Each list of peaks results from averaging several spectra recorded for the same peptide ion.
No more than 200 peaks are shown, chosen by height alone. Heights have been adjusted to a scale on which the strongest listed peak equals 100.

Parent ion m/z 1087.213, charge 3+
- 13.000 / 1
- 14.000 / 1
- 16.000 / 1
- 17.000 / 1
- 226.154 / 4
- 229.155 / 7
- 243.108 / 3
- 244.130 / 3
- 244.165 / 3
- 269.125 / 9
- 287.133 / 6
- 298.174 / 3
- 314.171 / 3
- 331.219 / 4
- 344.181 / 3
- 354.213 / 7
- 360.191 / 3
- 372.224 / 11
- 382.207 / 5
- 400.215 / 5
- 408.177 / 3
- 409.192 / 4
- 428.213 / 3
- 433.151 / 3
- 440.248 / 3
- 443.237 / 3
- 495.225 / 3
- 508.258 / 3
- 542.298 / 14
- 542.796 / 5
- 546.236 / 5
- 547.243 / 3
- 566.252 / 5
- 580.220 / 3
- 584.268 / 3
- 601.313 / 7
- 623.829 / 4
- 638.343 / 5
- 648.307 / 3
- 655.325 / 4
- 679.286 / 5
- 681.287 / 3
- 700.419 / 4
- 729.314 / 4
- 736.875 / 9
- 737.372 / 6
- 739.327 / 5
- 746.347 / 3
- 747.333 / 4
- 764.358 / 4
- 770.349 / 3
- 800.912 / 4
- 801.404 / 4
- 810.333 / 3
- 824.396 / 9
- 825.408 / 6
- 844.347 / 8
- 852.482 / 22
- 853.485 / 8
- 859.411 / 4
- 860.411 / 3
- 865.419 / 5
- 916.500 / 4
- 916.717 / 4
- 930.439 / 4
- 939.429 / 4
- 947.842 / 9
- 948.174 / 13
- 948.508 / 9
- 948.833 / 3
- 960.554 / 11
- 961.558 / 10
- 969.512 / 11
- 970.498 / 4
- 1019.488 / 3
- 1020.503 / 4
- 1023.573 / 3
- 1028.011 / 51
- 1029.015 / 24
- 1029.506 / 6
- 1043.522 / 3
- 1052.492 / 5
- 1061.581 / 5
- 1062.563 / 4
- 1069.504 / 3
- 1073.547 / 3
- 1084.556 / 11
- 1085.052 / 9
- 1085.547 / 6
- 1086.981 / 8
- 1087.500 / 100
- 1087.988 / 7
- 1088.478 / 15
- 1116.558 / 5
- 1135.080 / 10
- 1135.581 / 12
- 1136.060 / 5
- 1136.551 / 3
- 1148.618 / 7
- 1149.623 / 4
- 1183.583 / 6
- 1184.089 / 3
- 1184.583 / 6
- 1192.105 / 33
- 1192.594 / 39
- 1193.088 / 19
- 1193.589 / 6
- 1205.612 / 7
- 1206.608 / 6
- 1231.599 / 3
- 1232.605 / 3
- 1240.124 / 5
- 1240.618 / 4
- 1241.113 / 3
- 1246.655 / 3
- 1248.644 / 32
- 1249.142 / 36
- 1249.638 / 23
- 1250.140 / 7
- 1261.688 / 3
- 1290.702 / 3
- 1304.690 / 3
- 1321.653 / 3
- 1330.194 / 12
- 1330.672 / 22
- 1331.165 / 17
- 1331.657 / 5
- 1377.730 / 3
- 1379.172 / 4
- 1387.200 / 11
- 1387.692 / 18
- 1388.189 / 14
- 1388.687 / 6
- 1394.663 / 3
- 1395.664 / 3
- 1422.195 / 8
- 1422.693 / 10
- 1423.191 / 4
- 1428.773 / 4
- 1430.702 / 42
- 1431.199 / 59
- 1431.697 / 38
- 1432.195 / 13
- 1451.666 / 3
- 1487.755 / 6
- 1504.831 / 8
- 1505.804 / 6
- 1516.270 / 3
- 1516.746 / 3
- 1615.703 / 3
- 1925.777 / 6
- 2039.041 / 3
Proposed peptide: AGTGISNYINTIPVEEQPEYPGNLELERR
Conf.: confident
Formula: C142H223N39O49 | Matched intensity: 55% | Source protein: Pyruvate dehydrogenase E1 component (aceE, P0AFG8) | Position in protein: 53-81 | Species: Escherichia coli | Residues the ladder does not order: A1-G4, P13-E15, P18-E19, P21-E27
Peak annotations: 1431.20 y24++ isotope; 1028.01 y17++; 1430.70 y24++; 1192.59 y20++ isotope; 1431.70 y24++ 2nd isotope; 1249.14 y21++ isotope; 1192.11 y20++; 1248.64 y21++; 1249.64 y21++ 2nd isotope; 1193.09 y20++ 2nd isotope; 1387.69 y23++ isotope; 1388.19 y23++ 2nd isotope; 542.30 y9++; 1432.20 y24++ 3rd isotope; 1330.19 y22++; 1135.58 y19++ isotope; 1387.20 y23++; 372.22 a5; 1084.56 y18++; 969.51 y8-NH3; 1135.08 y19++; 1422.69 y24-NH3++ isotope; 269.13 b4-H2O; 736.88 y12++; 1085.05 y18++ isotope; 1422.20 y24-NH3++; 1205.61 b12; 1250.14 y21++ 3rd isotope; 737.37 y12++ isotope; 1183.58 y20-NH3++; 1184.58 y20-NH3++ 2nd isotope; 1085.55 y18++ 2nd isotope; 287.13 b4; 1388.69 y23++ 3rd isotope; 1206.61 b12 isotope; 1193.59 y20++ 3rd isotope; 542.80 y9++ isotope; 382.21 b5-H2O; 1240.12 y21-NH3++; 400.22 b5; 865.42 y14++; 331.22 y2; 1240.62 y21-NH3++ isotope; 1423.19 y24-NH3++ 2nd isotope; 764.36 b8; 859.41 b9-H2O; 970.50 y16-H2O++; 623.83 y10++; 800.91 y13++; 747.33 b8-NH3; 801.40 y13++ isotope; 860.41 b9-H2O isotope; 1184.09 y20-NH3++ isotope; 1019.49 y17-NH3++; 746.35 b8-H2O; 1241.11 y21-NH3++ 2nd isotope; 443.24 y3-NH3; 584.27 b7-NH3; 1321.65 y22-NH3++; 1246.66 y10

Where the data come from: Sample source (organism): Escherichia coli. How were the ions fragmented? By HCD.